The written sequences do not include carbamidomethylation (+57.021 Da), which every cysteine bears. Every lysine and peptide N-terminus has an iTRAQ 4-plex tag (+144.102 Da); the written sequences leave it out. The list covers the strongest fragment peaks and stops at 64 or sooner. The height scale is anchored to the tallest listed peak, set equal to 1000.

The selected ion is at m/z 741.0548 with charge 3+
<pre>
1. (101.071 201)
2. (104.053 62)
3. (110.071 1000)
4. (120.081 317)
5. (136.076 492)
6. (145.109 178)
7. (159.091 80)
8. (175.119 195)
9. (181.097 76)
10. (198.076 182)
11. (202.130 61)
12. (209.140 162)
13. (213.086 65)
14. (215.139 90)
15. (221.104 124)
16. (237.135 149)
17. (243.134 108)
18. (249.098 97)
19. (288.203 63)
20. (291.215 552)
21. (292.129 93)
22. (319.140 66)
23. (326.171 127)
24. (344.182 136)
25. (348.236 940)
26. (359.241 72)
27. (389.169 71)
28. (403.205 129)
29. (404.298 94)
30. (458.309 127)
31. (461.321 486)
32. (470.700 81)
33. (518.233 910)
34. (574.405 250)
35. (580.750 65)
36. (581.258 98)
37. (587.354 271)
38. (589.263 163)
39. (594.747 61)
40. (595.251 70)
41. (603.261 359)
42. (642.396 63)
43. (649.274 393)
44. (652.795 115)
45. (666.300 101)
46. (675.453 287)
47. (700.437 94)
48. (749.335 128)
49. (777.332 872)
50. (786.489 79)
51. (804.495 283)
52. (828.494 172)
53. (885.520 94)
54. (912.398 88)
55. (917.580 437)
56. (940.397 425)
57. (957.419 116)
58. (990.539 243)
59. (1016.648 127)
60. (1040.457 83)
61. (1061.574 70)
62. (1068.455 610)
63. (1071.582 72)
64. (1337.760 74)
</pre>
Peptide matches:
- GSNDMQYQHVIETLIGK (0.99)
Mass error: -1.2 ppm
Matched intensity: 76%
Bond coverage: 15 of 16
Species: Mus musculus
Observed mass: 2220.143 Da
Order not shown by the fragments: S2-N3
Fragment ions: 101.071 (imm. Q); 104.053 (imm. M); 110.071 (imm. H); 136.076 (imm. Y); 145.109 (tag ion); 202.130 (b1+); 209.140 (internal HV-CO); 215.139 (internal TL); 237.135 (internal HV); 243.134 (internal IE); 291.215 (y1+); 292.129 (internal QY); 326.171 (internal IET-H2O); 344.182 (internal IET); 348.236 (y2+); 403.205 (b3+); 461.321 (y3+); 518.233 (b4+); 574.405 (y4+); 594.747 (b9-NH3++); 595.251 (b9-NH3++ isotope); 603.261 (b9++); 649.274 (b5+); 652.795 (b10++); 675.453 (y5+); 749.335 (a6+); 777.332 (b6+); 786.489 (y6-H2O+); 804.495 (y6+); 912.398 (a7+); 917.580 (y7+); 940.397 (b7+); 1016.648 (y8+); 1040.457 (a8+); 1068.455 (b8+)

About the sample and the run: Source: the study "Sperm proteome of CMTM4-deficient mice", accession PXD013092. Species: Mus musculus. Conditions of this sample: material: sperm; itraq mix: Cmtm4 knockout and wild type. Peptides were produced with trypsin as the protease. Acquisition instrument: Q Exactive.